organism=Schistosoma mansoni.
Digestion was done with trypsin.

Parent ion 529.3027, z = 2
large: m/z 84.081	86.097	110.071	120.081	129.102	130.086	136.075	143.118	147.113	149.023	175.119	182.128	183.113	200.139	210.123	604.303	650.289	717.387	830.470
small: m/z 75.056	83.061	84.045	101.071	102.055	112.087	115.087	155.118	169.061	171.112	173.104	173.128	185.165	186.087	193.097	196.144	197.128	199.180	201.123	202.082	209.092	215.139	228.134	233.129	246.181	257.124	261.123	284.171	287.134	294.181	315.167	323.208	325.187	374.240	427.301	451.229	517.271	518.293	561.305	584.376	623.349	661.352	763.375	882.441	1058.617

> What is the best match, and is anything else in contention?
QVIISNVER
Probability: 99%

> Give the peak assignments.
84.045 → imm. E-H2O
86.097 → imm. L/I
101.071 → a1
102.055 → imm. E
112.087 → imm. R-NH3
175.119 → y1
200.139 → a2
210.123 → b2-H2O
228.134 → b2
287.134 → y2-NH3
315.167 → int(ISN)
323.208 → b3-H2O
517.271 → y4
604.303 → y5
717.387 → y6
830.470 → y7

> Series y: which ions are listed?
y1, y4, y5, y6 and y7.

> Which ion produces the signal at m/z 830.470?
The annotation at m/z 830.470 is y7, which stands for the last 7 residues (IISNVER), charge 1+.